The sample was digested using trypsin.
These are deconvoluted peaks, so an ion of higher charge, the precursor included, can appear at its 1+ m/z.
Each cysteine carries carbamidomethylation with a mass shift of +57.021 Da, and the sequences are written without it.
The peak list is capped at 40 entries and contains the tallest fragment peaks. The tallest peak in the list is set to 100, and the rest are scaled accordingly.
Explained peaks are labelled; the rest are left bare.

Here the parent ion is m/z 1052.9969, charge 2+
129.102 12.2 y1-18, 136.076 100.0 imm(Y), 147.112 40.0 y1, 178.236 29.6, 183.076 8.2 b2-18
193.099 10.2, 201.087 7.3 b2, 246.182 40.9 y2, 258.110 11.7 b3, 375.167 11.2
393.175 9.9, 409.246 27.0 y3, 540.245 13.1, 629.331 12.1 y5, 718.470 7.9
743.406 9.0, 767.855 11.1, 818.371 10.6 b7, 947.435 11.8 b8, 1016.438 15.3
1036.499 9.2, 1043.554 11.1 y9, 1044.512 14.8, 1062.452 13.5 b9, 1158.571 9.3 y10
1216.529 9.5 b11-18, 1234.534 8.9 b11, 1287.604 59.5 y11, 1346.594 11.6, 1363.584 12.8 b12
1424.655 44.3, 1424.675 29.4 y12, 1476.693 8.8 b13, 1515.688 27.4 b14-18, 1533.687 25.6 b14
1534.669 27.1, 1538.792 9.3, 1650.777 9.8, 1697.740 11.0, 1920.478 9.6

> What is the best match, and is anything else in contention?
EAGYFLHEDATELGYYVK [0.99]

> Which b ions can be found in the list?
b2, b3, b7, b8, b9, b11, b12, b13 and b14.

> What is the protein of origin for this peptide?
Glucosidase II subunit alpha (LOC113506768, A0A7E5WX35, Trichoplusia ni), residues 445 to 462; the same sequence is also encoded elsewhere (other genes: 1).

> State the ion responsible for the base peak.
The peak at m/z 136.076 is the ion imm(Y), which here means the immonium ion of tyrosine.

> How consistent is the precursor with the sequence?
The m/z should be 1052.9967 in theory, so the error is +0.1 ppm.